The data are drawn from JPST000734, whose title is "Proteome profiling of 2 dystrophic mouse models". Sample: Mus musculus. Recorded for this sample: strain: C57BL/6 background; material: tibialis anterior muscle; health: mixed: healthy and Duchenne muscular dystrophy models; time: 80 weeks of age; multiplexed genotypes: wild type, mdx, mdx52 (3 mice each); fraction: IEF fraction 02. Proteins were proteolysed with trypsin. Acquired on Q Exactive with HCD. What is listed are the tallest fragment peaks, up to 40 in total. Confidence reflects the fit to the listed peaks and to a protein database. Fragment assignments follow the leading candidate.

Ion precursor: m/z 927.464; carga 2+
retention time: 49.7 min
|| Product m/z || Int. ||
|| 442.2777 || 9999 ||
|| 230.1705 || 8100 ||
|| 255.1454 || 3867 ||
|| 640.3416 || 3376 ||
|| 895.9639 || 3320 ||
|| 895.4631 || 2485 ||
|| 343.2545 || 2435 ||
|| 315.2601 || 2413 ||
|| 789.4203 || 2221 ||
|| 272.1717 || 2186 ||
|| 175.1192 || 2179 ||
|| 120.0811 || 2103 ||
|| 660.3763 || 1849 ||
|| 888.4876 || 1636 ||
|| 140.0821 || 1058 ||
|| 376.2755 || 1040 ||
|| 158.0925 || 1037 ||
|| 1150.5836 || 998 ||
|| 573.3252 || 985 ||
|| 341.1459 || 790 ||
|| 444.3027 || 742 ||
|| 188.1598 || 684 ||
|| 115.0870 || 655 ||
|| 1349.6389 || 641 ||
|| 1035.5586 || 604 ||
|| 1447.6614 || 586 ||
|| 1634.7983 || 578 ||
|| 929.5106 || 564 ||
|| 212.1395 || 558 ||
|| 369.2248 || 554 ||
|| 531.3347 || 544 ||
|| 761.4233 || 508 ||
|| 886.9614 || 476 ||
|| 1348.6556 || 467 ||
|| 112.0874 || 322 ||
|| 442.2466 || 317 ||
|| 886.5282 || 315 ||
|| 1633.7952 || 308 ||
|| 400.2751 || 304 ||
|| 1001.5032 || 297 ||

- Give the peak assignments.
  175.1192 y(1)+ +R, 272.1717 y(2)+ +P, 442.2777 y(4)+ +GI, 343.2545 b(1)+ +(tmt)-L, 444.3027 b(2)+ +T, 531.3347 b(3)+ +S, 660.3763 b(4)+ +E, 789.4203 b(5)+ +E, 888.4876 b(6)+ +V, 1035.5586 b(7)+ +F, 1150.5836 b(8)+ +D, 158.0925 y(1)-NH3+, 255.1454 y(2)-NH3+, 640.3416 y(6)-CH4SO+, 1001.5032 y(9)-CH4SO+, 1348.6556 b(10)-CH4SO+, 315.2601 a(1)+, 761.4233 a(5)+, 895.4631 p-CH4SO++, 112.0874 imm. R-NH3, 120.0811 imm. F, 230.1705 intact tag, 895.9639 p-CH4SO++ M+1

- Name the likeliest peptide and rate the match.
  (tmt)-LTSEEVFDM(ox)DGIPR - 0.99